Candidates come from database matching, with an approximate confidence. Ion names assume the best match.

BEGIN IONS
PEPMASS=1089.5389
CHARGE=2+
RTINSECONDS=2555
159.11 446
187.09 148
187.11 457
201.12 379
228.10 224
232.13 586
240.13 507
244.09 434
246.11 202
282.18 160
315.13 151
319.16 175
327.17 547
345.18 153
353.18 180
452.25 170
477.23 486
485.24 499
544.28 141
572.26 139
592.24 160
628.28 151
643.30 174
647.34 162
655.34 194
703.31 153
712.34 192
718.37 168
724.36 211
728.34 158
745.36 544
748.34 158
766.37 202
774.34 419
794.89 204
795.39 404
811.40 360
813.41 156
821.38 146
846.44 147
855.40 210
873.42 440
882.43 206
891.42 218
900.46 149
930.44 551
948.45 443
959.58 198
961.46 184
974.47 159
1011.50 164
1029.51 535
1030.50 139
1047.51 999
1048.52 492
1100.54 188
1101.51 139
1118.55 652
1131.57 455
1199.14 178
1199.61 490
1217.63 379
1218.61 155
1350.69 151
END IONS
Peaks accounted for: none made
Assignment: unknown
Measured neutral mass: 2177.063 Da

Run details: Sample details: method: data-dependent acquisition. Proteolytic enzyme: trypsin. How were the ions fragmented? By HCD.